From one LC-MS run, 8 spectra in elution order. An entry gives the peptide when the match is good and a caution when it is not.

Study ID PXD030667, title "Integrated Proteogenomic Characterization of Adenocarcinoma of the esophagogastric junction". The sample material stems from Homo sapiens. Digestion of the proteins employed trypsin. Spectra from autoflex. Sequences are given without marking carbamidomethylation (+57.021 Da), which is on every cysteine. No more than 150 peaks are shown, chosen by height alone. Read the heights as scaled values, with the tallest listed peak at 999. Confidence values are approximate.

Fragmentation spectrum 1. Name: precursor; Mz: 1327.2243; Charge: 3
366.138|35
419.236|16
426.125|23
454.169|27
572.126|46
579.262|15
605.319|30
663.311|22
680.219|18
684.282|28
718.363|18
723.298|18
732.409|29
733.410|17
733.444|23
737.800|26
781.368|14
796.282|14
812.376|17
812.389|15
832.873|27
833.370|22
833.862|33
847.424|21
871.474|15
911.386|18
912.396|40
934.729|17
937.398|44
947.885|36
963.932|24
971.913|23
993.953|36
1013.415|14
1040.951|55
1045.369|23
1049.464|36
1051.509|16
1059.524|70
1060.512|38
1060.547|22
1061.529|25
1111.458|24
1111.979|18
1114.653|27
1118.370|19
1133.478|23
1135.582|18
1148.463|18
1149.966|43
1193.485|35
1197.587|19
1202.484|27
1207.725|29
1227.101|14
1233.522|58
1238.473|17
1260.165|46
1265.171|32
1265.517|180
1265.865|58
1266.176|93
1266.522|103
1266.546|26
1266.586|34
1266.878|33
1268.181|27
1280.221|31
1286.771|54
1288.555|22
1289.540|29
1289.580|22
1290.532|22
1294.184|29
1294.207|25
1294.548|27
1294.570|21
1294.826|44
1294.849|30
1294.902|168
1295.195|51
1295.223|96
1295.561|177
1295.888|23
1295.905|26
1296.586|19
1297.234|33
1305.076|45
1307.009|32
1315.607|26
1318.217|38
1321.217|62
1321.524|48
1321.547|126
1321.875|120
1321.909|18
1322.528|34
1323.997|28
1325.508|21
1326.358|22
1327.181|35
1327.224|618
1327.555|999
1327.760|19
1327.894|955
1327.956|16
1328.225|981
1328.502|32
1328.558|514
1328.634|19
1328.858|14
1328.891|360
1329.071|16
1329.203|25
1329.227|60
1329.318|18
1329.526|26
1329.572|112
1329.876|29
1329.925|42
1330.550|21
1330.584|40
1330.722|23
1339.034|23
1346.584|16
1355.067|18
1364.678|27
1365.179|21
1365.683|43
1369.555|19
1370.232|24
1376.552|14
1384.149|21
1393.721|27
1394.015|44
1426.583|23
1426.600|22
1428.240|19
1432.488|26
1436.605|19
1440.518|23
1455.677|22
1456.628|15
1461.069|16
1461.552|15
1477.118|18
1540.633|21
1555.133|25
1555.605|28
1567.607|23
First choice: VSPSPSQES(ph)LSSSKSDTDTGVCSGTDEDPDDKNAPFR, 10%; else VSPSPSQESLS(ph)SSKSDTDTGVCSGTDEDPDDKNAPFR, 10%; else VSPSPSQESLSS(ph)SKSDTDTGVCSGTDEDPDDKNAPFR, 10%; else VSPSPSQESLSSSKS(ph)DTDTGVCSGTDEDPDDKNAPFR, 10%
Too few site-determining ions to place the modification firmly.
Marked peaks for the first candidate: 1327.555 = parent+++ isotope, 1328.225 = parent+++ 3rd isotope, 1327.894 = parent+++ 2nd isotope, 1327.224 = parent+++, 1321.547 = parent-H2O+++ isotope, 1321.875 = parent-H2O+++ 2nd isotope, 1059.524 = y9, 1321.217 = parent-H2O+++, 1040.951 = y19++, 1321.524 = parent-NH3+++, 1305.076 = y24-H2O++, 1149.966 = b22-H2O++, 912.396 = y16++, 1193.485 = b23-H2O++, 833.862 = b16-NH3++, 732.409 = y6, 1202.484 = b23++, 1294.548 = y36+++ isotope, 1266.546 = b12, 1294.207 = y36+++, 1339.034 = b26++, 1294.570 = parent-H3PO4+++, 1330.550 = b26-NH3++, 812.376 = b8, 733.410 = y6 isotope, 1461.069 = b28++, 419.236 = y3, 579.262 = y10-NH3++

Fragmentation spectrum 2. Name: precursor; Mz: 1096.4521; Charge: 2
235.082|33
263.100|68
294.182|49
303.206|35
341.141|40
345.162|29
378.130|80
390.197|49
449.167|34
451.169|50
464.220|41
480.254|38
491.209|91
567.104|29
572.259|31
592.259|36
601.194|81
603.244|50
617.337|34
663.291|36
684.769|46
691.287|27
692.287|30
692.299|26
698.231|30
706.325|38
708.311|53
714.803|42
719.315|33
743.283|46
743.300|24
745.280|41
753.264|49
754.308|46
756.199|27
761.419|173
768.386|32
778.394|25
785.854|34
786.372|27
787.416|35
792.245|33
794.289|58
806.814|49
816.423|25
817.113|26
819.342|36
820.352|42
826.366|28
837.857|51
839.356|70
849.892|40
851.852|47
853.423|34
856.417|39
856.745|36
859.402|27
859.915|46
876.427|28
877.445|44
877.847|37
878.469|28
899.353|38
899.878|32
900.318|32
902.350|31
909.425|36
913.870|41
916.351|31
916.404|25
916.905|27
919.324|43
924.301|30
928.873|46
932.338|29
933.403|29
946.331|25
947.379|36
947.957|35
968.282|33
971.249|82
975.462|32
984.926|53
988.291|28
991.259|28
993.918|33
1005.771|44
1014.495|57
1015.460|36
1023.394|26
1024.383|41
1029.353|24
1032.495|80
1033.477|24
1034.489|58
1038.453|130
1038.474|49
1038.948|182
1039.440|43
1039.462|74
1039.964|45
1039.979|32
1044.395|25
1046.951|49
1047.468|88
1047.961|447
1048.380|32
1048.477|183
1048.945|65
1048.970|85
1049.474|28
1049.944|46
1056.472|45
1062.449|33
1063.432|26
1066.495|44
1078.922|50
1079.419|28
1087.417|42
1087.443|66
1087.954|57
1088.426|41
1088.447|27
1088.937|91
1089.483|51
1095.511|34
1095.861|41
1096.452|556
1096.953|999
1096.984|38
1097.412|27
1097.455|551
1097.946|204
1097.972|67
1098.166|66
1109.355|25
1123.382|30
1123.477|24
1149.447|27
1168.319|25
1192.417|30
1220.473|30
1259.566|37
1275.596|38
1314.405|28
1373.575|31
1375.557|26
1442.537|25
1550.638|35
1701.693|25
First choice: DFDIAEQNESS(ph)DEESLRK, 50%; else DFDIAEQNES(ph)SDEESLRK, 35%
Too few site-determining ions to place the modification firmly.
Protein's organism: Homo sapiens
Marked peaks for the first candidate: 1096.953 = parent++ isotope, 1096.452 = parent++, 1097.455 = parent++ 2nd isotope, 1038.948 = y17++, 761.419 = y6, 491.209 = b4, 1047.468 = parent-H3PO4++, 1032.495 = y9-H3PO4, 378.130 = b3, 263.100 = b2, 1087.443 = parent-H2O++, 806.814 = y13-H2O++, 1275.596 = y11-H3PO4, 819.342 = b7, 1062.449 = b9, 1373.575 = y11, 916.351 = b8-NH3, 933.403 = b8, 691.287 = b6, 859.402 = y7-NH3, 916.905 = y16-H3PO4++ isotope, 1023.394 = b17++, 1701.693 = y14, 916.404 = y16-H3PO4++

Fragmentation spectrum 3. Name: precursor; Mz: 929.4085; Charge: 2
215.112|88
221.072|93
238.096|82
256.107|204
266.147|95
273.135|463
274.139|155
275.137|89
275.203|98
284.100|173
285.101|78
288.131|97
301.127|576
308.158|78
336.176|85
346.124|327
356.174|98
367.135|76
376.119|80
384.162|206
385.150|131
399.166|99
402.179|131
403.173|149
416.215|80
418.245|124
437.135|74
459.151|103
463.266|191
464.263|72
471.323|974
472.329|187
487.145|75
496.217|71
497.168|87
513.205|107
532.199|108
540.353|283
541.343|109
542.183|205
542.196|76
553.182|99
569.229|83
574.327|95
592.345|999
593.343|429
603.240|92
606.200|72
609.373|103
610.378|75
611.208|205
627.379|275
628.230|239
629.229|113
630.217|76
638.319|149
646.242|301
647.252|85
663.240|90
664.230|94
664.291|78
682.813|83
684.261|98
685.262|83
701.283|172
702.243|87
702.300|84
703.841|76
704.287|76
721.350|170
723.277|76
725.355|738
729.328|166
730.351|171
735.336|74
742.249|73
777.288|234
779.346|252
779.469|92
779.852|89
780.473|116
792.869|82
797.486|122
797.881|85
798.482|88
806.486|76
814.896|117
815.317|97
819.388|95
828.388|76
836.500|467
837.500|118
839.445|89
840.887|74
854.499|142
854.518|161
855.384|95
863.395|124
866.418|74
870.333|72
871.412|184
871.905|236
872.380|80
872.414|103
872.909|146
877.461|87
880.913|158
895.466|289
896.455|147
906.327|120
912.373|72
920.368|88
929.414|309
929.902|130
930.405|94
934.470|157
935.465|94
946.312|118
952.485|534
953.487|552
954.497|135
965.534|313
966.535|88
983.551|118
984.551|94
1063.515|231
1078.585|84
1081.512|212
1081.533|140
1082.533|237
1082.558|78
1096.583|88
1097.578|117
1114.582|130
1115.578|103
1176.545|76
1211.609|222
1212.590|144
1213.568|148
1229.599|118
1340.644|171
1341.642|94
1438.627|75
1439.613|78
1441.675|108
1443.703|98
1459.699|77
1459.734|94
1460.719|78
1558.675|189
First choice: NWTEDMEGGISS(ph)PVKK, 98%
Chemical formula: C76H121N20O30PS | Share of listed intensity explained: 45% | Cleavages seen: 12 of 15 | Protein's organism: Homo sapiens
Marked peaks: 471.323 = y4, 725.355 = y6, 301.127 = b2, 953.487 = y9 isotope, 952.485 = y9, 273.135 = a2, 346.124 = int(TED), 646.242 = b5, 895.466 = y8, 540.353 = y5-H3PO4, 627.379 = y6-H3PO4, 779.346 = y14++, 628.230 = b5-H2O, 777.288 = b6, 1063.515 = y10-H2O, 384.162 = b3-H2O, 472.329 = y4 isotope, 284.100 = b2-NH3, 730.351 = y14-H3PO4++, 854.518 = y9-H3PO4, 934.470 = y9-H2O, 274.139 = a2 isotope, 638.319 = y5, 1212.590 = y11, 1081.533 = y10, 954.497 = y9 2nd isotope, 402.179 = b3, 385.150 = b3-NH3, 1114.582 = y11-H3PO4, 863.395 = y15-H2O++, 797.486 = y8-H3PO4, 906.327 = b7, 1229.599 = y12-H3PO4, 946.312 = b8-NH3, 983.551 = y10-H3PO4, 629.229 = b5-H2O isotope, 532.199 = int(WTED), 513.205 = b4-H2O, 1115.578 = y11-H3PO4 isotope, 275.203 = y2, 1459.734 = y14-H3PO4, 984.551 = y10-H3PO4 isotope, 779.852 = y14++ isotope, 798.482 = y8-H3PO4 isotope, 877.461 = y8-H2O, 376.119 = int(EDM), 872.380 = y15++, 285.101 = b2-NH3 isotope, 664.291 = y12++, 1439.613 = y13-NH3, 1438.627 = y13-H2O

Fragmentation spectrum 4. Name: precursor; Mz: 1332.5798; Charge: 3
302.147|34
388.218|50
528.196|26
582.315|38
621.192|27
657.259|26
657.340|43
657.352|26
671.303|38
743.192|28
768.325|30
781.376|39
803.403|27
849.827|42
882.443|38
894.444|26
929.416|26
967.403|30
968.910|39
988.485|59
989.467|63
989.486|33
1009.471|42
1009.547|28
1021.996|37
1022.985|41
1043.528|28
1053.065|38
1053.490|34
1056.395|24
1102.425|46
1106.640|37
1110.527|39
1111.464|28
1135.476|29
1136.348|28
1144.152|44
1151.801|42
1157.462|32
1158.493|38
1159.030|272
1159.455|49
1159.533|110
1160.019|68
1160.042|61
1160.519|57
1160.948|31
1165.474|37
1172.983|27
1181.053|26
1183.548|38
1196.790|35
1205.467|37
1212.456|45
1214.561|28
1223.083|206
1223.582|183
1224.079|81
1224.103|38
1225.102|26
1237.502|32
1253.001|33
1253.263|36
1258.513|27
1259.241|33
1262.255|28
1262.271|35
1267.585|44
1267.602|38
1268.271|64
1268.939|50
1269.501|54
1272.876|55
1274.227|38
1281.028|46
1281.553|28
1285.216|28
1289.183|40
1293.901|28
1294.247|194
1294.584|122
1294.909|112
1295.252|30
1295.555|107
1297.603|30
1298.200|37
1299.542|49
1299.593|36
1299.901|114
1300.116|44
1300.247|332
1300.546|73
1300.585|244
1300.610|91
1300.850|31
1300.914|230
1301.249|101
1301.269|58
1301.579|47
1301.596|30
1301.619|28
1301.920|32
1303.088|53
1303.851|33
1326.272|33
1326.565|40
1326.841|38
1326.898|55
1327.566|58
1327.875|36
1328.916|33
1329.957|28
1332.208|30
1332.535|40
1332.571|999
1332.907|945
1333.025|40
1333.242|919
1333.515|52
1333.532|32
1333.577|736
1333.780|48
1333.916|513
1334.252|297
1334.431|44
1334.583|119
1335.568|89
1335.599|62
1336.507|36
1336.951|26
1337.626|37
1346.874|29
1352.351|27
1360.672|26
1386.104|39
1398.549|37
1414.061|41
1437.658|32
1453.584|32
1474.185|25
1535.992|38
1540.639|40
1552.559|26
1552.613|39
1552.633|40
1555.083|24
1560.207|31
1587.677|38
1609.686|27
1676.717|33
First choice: S(ph)GSALLQS(ph)QSSTEDPKDEPAELKPDSEDLSSQSSASK, 15%; else S(ph)GS(ph)ALLQSQSSTEDPKDEPAELKPDSEDLSSQSSASK, 10%; else S(ph)GSALLQSQS(ph)STEDPKDEPAELKPDSEDLSSQSSASK, 10%; else S(ph)GSALLQSQSS(ph)TEDPKDEPAELKPDSEDLSSQSSASK, 5%
Too few site-determining ions to place the modification firmly.
Marked peaks for the first candidate: 1300.247 = parent-H3PO4+++ isotope, 1300.585 = parent-H3PO4+++ 2nd isotope, 1300.914 = parent-H3PO4+++ 3rd isotope, 1223.083 = y23++, 1223.582 = y23++ isotope, 1299.901 = parent-H3PO4+++, 1224.079 = y23++ 2nd isotope, 988.485 = y19++, 1326.898 = parent-H2O+++ isotope, 1159.455 = b21++, 1009.471 = y10, 1326.565 = parent-H2O+++, 781.376 = y8, 1110.527 = y21++, 1386.104 = b25++, 1453.584 = b14-H3PO4, 1437.658 = y14, 1214.561 = y23-NH3++, 894.444 = y9, 1474.185 = y28-NH3++

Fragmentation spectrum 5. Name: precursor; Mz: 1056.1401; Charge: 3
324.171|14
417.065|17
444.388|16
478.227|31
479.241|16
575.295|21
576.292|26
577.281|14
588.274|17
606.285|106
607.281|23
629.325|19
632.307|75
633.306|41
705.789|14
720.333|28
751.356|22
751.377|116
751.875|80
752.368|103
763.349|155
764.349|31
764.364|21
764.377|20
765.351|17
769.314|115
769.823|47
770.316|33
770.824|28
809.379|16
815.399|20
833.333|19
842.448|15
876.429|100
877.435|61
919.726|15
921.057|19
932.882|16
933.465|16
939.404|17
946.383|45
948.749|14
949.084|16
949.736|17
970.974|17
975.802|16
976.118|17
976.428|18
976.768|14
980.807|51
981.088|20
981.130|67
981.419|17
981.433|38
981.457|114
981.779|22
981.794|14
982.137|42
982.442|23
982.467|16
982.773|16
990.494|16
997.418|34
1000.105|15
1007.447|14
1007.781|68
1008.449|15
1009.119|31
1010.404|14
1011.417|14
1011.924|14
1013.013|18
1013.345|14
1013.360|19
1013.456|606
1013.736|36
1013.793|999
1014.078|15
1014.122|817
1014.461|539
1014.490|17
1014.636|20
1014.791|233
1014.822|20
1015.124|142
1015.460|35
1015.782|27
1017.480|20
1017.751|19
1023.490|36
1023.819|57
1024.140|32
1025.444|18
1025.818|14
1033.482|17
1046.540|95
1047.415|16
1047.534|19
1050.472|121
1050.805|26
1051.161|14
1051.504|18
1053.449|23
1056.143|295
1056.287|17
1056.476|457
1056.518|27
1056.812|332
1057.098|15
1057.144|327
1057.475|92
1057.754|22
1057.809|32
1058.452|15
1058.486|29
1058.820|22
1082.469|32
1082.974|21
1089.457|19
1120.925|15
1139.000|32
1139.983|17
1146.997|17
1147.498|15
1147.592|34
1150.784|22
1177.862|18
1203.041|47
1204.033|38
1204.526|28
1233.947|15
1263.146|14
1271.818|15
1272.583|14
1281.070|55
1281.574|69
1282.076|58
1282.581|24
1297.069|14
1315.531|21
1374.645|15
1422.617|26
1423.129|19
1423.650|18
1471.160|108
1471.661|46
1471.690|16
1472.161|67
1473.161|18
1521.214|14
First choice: GAPPPGEPGLS(ph)HSGSEQPEQTGLLMGGASGGAR, 35%; else GAPPPGEPGLSHS(ph)GSEQPEQTGLLMGGASGGAR, 30%; else GAPPPGEPGLSHSGS(ph)EQPEQTGLLMGGASGGAR, 30%
Too few site-determining ions to place the modification firmly.
Protein's organism: Homo sapiens
Marked peaks for the first candidate: 1013.793 = y31+++ isotope, 1014.122 = y31+++ 2nd isotope, 1013.456 = y31+++, 1014.461 = y31+++ 3rd isotope, 1056.476 = parent+++ isotope, 1056.812 = parent+++ 2nd isotope, 1057.144 = parent+++ 3rd isotope, 1056.143 = parent+++, 763.349 = y9, 1050.472 = parent-NH3+++, 751.377 = y16++, 769.314 = b16++, 1471.160 = y30++, 606.285 = b7, 876.429 = y10, 1046.540 = y12, 751.875 = y16++ isotope, 632.307 = y8, 1281.574 = y26++ isotope, 1472.161 = y30++ 2nd isotope, 877.435 = y10 isotope, 1282.076 = y26++ 2nd isotope, 1023.819 = parent-H3PO4+++ isotope, 1281.070 = y26++, 1471.661 = y30++ isotope, 946.383 = b19++, 633.306 = y8 isotope, 1023.490 = parent-H3PO4+++, 1147.592 = y13, 1139.000 = y23-NH3++, 764.349 = y9 isotope, 478.227 = int(PPPGE), 720.333 = b16-H3PO4++, 1422.617 = y29++, 1050.805 = parent-NH3+++ isotope, 1282.581 = y26++ 3rd isotope, 575.295 = y7, 815.399 = y17++, 1089.457 = b22++, 833.333 = b17++, 1423.129 = y29++ isotope, 629.325 = y14-H2O++, 1047.534 = y12 isotope, 1423.650 = b30-H2O++, 765.351 = y9 2nd isotope, 588.274 = b7-H2O, 1272.583 = y26-NH3++, 1010.404 = b20++

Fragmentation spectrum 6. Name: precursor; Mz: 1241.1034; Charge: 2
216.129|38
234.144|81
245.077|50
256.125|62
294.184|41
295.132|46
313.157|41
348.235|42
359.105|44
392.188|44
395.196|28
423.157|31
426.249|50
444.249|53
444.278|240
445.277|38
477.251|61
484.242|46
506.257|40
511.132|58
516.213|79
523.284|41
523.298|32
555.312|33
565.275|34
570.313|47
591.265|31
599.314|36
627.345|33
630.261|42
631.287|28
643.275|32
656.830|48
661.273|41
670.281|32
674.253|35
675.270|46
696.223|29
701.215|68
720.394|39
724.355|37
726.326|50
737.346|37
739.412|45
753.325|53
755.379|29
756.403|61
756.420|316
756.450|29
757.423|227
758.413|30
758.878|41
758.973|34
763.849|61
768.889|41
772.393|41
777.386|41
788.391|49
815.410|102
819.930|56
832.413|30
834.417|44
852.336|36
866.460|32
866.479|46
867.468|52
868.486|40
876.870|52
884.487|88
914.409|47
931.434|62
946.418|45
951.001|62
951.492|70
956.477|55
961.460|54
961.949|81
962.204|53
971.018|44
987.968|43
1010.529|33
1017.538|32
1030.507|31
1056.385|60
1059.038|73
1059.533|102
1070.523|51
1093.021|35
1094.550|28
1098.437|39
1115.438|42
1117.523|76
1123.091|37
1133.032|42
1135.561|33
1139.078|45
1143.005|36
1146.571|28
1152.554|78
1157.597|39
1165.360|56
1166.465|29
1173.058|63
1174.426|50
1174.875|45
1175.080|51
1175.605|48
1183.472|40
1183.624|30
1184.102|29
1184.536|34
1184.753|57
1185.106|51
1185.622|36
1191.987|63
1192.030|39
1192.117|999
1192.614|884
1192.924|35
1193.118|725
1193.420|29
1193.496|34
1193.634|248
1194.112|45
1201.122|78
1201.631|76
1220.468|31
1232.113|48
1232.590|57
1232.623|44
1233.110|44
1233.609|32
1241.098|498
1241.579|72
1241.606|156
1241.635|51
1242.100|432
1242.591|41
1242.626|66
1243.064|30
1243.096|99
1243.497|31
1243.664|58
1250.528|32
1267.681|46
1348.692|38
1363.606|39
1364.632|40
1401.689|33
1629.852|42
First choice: VVSSEGGRPS(ph)VDLSFQPSQPLSK, 40%; else VVSSEGGRPSVDLS(ph)FQPSQPLSK, 25%; else VVSS(ph)EGGRPSVDLSFQPSQPLSK, 15%; else VVS(ph)SEGGRPSVDLSFQPSQPLSK, 10%
Too few site-determining ions to place the modification firmly.
Protein's organism: Homo sapiens
Marked peaks for the first candidate: 1192.117 = parent-H3PO4++, 1192.614 = parent-H3PO4++ isotope, 1193.118 = parent-H3PO4++ 2nd isotope, 1241.098 = parent++, 1242.100 = parent++ 2nd isotope, 756.420 = y7, 444.278 = y4, 757.423 = y7 isotope, 1241.606 = parent++ isotope, 884.487 = y8, 234.144 = y2, 1152.554 = b12-H3PO4, 1232.590 = parent-NH3++, 484.242 = b5-H2O, 866.479 = y8-H2O, 946.418 = b18-H2O++, 1133.032 = y21-H2O++, 523.284 = int(PSQPL), 772.393 = b8, 1242.591 = parent++ 3rd isotope, 1363.606 = b13, 216.129 = y2-H2O, 555.312 = y5-NH3, 1250.528 = b12

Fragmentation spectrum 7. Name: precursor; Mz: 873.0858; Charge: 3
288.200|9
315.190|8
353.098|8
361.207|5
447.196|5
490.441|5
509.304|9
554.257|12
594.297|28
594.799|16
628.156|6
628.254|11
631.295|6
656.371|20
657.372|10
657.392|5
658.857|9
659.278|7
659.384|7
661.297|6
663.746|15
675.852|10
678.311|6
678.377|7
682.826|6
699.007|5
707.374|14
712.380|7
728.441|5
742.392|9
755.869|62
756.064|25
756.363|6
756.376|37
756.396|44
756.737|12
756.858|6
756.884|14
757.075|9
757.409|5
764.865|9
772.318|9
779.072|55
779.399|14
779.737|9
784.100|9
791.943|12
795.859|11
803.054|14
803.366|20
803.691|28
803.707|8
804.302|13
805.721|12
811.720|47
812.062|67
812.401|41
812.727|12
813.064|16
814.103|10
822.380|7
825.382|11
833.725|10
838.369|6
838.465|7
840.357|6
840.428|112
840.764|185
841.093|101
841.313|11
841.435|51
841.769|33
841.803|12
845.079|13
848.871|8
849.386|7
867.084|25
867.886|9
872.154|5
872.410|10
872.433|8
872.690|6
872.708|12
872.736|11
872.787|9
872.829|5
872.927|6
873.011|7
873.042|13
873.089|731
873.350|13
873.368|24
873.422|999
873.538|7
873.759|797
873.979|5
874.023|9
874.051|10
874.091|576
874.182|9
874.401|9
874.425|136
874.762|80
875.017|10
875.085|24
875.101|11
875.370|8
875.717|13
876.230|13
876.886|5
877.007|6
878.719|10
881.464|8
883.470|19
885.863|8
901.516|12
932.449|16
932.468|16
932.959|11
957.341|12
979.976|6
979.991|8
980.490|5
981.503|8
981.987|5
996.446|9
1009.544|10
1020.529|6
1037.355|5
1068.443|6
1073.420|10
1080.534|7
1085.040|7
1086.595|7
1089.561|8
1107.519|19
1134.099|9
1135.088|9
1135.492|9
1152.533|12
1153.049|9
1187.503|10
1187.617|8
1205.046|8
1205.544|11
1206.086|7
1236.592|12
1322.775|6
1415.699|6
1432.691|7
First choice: S(ph)PSPPLPTHIPPEPPRT(ph)PPFPAK, 45%; else SPS(ph)PPLPTHIPPEPPRT(ph)PPFPAK, 10%
Too few site-determining ions to place the modification firmly.
Marked peaks for the first candidate: 873.422 = parent+++ isotope, 873.759 = parent+++ 2nd isotope, 873.089 = parent+++, 840.764 = parent-H3PO4+++ isotope, 840.428 = parent-H3PO4+++, 841.093 = parent-H3PO4+++ 2nd isotope, 755.869 = y13++, 841.435 = parent-H3PO4+++ 3rd isotope, 756.376 = y13++ isotope, 594.297 = y10++, 867.084 = parent-H2O+++, 656.371 = y6, 1107.519 = b10, 594.799 = y10++ isotope, 932.468 = b17-H3PO4++, 554.257 = b10++, 657.372 = y6 isotope, 1009.544 = b10-H3PO4, 979.991 = y17++, 659.278 = b6, 659.384 = int(PLPTHI), 1085.040 = y19++, 756.363 = y13++ isotope, 980.490 = y17++ isotope

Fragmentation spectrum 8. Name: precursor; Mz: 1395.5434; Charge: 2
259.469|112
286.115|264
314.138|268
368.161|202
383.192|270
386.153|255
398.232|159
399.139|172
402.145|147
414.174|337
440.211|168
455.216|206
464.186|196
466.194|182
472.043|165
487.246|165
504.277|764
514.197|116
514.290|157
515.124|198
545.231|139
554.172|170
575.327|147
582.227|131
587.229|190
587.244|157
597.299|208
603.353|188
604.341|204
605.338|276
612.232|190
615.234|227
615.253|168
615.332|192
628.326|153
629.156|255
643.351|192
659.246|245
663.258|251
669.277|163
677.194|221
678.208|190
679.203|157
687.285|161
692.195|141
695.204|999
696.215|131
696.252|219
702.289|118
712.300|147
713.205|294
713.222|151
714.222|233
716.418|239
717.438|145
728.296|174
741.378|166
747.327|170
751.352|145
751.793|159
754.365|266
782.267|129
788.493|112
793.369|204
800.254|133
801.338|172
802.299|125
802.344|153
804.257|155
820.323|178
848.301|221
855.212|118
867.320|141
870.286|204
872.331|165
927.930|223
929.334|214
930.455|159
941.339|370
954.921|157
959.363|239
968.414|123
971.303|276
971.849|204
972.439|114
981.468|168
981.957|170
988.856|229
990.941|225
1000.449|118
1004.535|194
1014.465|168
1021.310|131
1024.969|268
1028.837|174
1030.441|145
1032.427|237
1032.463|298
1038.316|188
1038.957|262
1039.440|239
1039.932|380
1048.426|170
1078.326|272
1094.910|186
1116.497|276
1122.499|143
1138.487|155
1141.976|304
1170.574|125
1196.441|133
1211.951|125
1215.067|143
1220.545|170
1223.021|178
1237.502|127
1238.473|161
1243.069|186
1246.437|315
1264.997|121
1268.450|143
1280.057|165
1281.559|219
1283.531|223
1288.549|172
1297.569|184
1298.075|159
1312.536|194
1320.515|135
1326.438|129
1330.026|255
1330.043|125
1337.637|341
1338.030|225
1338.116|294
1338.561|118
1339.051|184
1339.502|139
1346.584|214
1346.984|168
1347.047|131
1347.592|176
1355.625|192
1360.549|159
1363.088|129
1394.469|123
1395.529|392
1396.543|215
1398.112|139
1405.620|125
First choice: MSES(ph)PTPCSGSSFEET(ph)EALVNTAAK, 50%; else MS(ph)ESPTPCSGSSFEET(ph)EALVNTAAK, 10%; else MSES(ph)PTPCSGSS(ph)FEETEALVNTAAK, 5%; else MSES(ph)PTPCSGS(ph)SFEETEALVNTAAK, 5%
Too few site-determining ions to place the modification firmly.
Marked peaks for the first candidate: 695.204 = b6-H2O, 504.277 = y5, 1330.026 = y24++, 716.418 = y7, 959.363 = b9-H3PO4, 1039.440 = y19++, 1346.584 = parent-H3PO4++, 515.124 = b4, 1355.625 = y12, 603.353 = y6, 615.253 = b6-H3PO4, 487.246 = y5-NH3, 872.331 = b8-H3PO4, 1138.487 = y21++, 713.222 = b6, 712.300 = b7-H3PO4, 1030.441 = y19-H2O++, 1237.502 = y23-H3PO4++, 1338.561 = y12-NH3, 514.197 = b5-H3PO4